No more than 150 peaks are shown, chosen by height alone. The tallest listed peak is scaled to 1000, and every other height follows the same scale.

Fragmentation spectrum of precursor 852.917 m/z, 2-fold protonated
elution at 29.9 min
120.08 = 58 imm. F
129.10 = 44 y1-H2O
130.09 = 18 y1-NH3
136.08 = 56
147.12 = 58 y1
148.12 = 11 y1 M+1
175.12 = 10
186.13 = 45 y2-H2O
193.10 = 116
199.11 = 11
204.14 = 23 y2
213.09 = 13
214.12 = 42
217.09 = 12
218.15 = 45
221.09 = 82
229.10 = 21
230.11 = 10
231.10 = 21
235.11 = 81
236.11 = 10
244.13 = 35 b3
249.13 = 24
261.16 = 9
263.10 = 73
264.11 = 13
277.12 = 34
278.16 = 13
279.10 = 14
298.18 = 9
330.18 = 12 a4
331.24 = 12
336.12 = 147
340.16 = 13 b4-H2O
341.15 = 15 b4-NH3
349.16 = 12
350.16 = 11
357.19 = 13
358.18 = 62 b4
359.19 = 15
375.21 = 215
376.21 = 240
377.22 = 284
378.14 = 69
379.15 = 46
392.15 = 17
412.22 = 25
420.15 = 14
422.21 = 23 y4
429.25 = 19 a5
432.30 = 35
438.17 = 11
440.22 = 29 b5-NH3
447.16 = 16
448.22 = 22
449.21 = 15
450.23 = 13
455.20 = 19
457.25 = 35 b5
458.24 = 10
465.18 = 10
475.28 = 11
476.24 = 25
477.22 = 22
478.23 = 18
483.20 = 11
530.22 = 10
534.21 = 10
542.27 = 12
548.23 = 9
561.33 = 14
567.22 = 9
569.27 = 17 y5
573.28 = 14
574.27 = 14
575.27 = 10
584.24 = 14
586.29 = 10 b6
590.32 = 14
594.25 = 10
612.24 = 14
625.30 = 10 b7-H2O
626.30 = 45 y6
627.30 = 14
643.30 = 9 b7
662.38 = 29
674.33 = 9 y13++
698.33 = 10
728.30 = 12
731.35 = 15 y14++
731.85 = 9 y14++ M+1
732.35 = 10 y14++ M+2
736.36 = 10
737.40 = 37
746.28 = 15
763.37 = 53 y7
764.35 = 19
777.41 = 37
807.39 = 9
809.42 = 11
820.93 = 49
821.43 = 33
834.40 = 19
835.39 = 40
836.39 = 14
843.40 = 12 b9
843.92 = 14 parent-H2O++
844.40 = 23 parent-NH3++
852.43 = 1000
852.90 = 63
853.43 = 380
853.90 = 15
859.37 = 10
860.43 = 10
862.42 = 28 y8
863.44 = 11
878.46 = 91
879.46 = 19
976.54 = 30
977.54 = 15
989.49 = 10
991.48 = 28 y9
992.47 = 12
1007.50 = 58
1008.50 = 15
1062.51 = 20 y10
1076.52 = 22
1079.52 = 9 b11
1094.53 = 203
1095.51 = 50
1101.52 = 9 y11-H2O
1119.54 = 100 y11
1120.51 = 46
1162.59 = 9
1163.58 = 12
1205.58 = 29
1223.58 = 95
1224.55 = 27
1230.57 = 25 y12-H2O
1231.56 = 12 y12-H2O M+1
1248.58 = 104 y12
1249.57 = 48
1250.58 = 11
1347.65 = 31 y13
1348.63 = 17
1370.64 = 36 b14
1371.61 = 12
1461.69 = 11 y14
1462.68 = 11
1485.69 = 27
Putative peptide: SGVNVEGAEVHGFSMGK (99%)
Modifications: none; Elemental formula: C72H113N21O25S; Calculated mass: 1703.7937 Da; Protein's organism: Homo sapiens; Observed mass: 1703.819 Da; Cleavage: one end was not made by the enzyme

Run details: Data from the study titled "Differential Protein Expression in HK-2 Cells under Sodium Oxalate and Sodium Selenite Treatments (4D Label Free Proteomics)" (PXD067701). The sample material stems from Homo sapiens. Enzyme used for proteolysis: trypsin. Which instrument and fragmentation? Q Exactive and HCD.